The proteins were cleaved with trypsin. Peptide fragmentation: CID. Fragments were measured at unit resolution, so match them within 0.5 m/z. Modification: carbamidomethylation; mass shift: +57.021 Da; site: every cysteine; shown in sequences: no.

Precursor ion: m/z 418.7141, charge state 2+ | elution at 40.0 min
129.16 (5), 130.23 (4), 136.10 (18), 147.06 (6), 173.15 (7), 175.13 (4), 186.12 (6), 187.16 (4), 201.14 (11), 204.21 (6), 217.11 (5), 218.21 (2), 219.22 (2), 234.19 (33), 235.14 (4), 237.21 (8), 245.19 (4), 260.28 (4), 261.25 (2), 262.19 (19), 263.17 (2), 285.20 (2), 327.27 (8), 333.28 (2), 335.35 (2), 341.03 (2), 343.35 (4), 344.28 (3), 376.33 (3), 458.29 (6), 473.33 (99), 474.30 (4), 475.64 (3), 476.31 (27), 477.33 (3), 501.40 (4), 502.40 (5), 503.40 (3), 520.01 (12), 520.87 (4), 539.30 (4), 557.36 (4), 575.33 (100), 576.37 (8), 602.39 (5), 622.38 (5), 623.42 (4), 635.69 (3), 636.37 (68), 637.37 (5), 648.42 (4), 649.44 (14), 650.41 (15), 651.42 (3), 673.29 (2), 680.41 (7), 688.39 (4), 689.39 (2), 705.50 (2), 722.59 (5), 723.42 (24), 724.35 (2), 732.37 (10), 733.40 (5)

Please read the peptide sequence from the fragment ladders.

The 2+ precursor ion, m/z 418.7141, has neutral mass 835.414 Da.

y ladder, read from the C-terminal end, beginning with water plus a proton (19.018):
y1 175.13: +156.11 = R
y2 262.19: +87.06 = S
y3 376.33: +114.14 = N
y4 473.33: +97.00 = P
y5 636.37: +163.04 = Y
y6 723.42: +87.05 = S
The last y ion falls 113.00 short of MH+, which corresponds to L/I

b series, N-terminal residue first, counted from a proton (1.007):
b2 201.14: +200.13 = a gap that fits A + E, or L/I + S, or T + V (order open)
b 575.33: +374.19 = an unread stretch
From: last b ion; to: whole peptide (MH+ - H2O); difference: 243.08 = a gap that fits D + K/Q, or E + N, or G + W, or R + S (order open)

The matching peptide is ISYPNSR; 835.419 Da is its calculated mass. Caveat: nothing in these steps tells L from I.

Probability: 90%
Peak labels: {"y1": 175.13, "y2": 262.19, "y3": 376.33, "y4": 473.33, "y5": 636.37, "y6": 723.42, "b2": 201.14, "b5": 575.33, "y2-NH3": 245.19, "b5-H2O": 557.36, "a2": 173.15, "Y immonium": 136.10, "y4 isotope": 474.30, "b5 isotope": 576.37, "y5 isotope": 637.37, "y6 isotope": 724.35}